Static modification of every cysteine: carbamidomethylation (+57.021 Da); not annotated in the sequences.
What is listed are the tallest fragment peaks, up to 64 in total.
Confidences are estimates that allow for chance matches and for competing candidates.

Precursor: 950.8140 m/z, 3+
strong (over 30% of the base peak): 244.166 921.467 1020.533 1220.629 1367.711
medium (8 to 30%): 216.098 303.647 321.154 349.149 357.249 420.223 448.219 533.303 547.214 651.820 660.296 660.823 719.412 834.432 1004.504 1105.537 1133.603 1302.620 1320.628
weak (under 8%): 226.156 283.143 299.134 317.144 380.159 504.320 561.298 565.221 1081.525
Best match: GAGYVLKDQ[Deamidated]ATNTYFSLVSDNTFLPK [good]
Mods: deamidation on Q9 | Calculated mass: 2849.4123 Da | Precursor error: +2.7 ppm | Matched intensity: 92% | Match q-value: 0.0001 | Observed mass: 2849.420 Da | Stretches of unproven order: G1-Y4, D8-A10, N12-T13, N21-T22, P25-K26
Peak annotations:
m/z 216.098: int. TN
m/z 226.156: y2-H2O
m/z 244.166: y2
m/z 299.134: int. TNT-H2O
m/z 317.144: int. TNT
m/z 321.154: a4
m/z 349.149: b4
m/z 357.249: y3
m/z 420.223: a5
m/z 448.219: b5
m/z 504.320: y4
m/z 533.303: a6
m/z 561.298: b6
m/z 651.820: b13-H2O²⁺
m/z 660.823: b13²⁺
m/z 719.412: y6
m/z 834.432: y7
m/z 921.467: y8
m/z 1004.504: b10
m/z 1020.533: y9
m/z 1081.525: y19²⁺
m/z 1105.537: b11
m/z 1133.603: y10
m/z 1220.629: y11
m/z 1302.620: b13-H2O
m/z 1320.628: b13
m/z 1367.711: y12

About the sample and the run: The biological source of the sample is Streptococcus mutans serotype C. Sample details: material: cytoplasmic membrane; medium: Terleckyj defined medium; genotype: srtA deletion. Digestion enzyme: trypsin. MS/MS acquired on Q Exactive HF.